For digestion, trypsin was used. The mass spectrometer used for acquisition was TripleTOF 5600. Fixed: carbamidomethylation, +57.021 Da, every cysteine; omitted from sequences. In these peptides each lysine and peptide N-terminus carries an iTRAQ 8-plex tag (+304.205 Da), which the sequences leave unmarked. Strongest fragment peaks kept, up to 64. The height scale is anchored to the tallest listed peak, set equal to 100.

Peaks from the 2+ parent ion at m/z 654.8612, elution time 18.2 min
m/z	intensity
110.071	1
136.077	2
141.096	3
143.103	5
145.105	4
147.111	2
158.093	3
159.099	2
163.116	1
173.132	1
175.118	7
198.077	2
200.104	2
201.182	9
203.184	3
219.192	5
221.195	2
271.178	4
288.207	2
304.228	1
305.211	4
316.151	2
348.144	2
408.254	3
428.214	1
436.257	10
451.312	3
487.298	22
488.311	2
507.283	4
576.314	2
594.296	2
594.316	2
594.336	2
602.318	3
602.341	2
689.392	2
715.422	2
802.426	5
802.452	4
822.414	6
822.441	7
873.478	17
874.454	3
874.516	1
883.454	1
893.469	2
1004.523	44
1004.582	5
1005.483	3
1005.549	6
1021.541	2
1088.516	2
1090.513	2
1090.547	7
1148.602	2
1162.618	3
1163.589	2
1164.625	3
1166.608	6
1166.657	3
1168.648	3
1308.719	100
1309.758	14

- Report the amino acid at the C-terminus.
  The residue is arginine (R).

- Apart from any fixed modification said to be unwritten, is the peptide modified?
  No modification to report.

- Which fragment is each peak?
  175.118 → y1 +R
288.207 → y2 +L
487.298 → y4 +AQ
602.318 → y5 +D
715.422 → y6 +I
802.452 → y7 +S
873.478 → y8 +A
436.257 → b1 +M
507.283 → b2 +A
594.316 → b3 +S
822.441 → b5 +ID
893.469 → b6 +A
1021.541 → b7 +Q
158.093 → y1-NH3
271.178 → y2-NH3
576.314 → b3-H2O
689.392 → b4-H2O
408.254 → a1
1308.719 → p
316.151 → internal SID
428.214 → internal IDAQ
305.211 → whole tag

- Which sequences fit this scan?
  MASIDAQLR
Chance of being right: 0.99